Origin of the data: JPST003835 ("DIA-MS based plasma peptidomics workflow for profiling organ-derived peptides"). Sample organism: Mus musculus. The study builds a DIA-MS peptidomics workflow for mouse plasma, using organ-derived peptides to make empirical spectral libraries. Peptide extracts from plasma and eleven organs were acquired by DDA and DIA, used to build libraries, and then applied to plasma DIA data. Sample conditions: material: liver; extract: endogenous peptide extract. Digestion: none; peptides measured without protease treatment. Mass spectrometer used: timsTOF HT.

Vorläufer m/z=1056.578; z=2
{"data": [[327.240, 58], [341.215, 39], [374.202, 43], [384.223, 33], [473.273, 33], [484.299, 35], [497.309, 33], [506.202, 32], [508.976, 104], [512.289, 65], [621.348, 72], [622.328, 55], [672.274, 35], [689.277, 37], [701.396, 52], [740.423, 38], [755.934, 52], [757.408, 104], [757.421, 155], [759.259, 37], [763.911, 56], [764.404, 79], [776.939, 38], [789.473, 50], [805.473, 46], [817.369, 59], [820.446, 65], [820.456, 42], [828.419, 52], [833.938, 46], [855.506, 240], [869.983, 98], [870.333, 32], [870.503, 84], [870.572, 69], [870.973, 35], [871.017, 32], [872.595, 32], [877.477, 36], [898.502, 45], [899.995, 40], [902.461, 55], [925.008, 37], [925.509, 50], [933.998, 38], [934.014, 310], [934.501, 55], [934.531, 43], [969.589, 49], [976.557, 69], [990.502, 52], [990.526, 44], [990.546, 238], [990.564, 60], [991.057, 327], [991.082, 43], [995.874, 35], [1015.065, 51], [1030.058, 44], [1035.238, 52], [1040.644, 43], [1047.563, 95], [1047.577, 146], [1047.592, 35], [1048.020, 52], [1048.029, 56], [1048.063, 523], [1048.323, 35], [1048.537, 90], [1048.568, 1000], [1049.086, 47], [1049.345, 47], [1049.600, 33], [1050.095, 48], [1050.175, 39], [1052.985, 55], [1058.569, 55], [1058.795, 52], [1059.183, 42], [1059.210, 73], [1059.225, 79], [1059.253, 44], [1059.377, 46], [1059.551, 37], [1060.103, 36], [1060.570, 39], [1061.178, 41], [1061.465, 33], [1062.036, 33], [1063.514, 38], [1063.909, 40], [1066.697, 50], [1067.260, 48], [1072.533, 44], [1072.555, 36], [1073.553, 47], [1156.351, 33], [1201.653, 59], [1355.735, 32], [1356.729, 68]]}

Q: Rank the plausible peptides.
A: [+42.0106]-ASSDTQGKRVAVIGGGLVGALN, confident

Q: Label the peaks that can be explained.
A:
- 374.20: y4+
- 473.27: y5+
- 757.42: y9+
- 870.50: y10+
- 969.59: y11+
- 855.51: y18++
- 689.28: b7+
- 817.37: b8+
- 1072.53: b10+
- 1355.74: b13+
- 763.91: b16++
- 820.45: b17++
- 869.98: b18++
- 898.50: b19++
- 934.00: b20++
- 990.55: b21++
- 991.06: y21-H2O++
- 925.01: b20-H2O++
- 925.51: b20-NH3++
- 1047.56: prec-H2O++
- 1048.06: prec-NH3++
- 934.50: b20++ isotope
- 1048.57: prec-NH3++ isotope

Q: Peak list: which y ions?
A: y4, y5, y9, y10, y11 and y18.